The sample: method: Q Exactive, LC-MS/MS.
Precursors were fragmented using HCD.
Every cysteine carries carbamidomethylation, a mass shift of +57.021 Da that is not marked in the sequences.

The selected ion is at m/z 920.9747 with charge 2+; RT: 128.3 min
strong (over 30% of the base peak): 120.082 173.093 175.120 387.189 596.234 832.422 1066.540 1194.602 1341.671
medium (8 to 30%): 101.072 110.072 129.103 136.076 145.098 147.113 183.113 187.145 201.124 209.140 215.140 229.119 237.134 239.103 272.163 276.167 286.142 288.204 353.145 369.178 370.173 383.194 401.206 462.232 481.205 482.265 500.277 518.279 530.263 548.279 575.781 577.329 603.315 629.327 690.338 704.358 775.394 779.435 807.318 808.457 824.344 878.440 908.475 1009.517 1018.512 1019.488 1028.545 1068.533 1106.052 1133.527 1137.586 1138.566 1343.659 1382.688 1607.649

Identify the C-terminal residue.
Residue: arginine (R).

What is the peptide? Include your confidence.
TAVDLFGAGTETTSTTLR
Probability correct: 99%

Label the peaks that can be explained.
ion	m/z
immonium F	120.082
a2	145.098
b2	173.093
y1	175.120
int TL-CO	187.145
int DL-CO	201.124
int TL	215.140
int DL	229.119
b3	272.163
int AVD	286.142
y2	288.204
b4-H2O	369.178
b4	387.189
b5-H2O	482.265
b5	500.277
y5	577.329
b6-H2O	629.327
b7	704.358
b8	775.394
y7	779.435
b9	832.422
y8	908.475
y9	1009.517
y10	1066.540
y11	1137.586
y12	1194.602
y13	1341.671

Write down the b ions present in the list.
b2, b3, b4, b5, b7, b8 and b9.

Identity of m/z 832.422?
The peak at m/z 832.422 comes from b9, that is, the first 9 residues (TAVDLFGAG), charge 1+.